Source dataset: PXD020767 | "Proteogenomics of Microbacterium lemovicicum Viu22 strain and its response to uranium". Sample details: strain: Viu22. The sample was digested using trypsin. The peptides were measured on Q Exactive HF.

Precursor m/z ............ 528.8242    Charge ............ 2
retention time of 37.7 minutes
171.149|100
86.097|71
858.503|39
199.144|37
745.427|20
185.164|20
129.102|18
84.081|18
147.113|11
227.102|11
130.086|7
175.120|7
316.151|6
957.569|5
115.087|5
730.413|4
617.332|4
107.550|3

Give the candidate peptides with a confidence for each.
VVLAERLEK (99%)

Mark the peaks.
imm. K-NH3 84.081
imm. L/I 86.097
y(1)-H2O 129.102
y(1)-NH3 130.086
y(1) 147.113
a(2) 171.149
b(2) 199.144
y(6) 745.427
y(7) 858.503
y(8) 957.569

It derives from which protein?
Ribosome-binding factor A (rbfA, A0A4Y3QIW7, Microbacterium testaceum), residues 74 to 82.

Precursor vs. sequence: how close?
theoretical_mz=528.8242; error=0.0 ppm.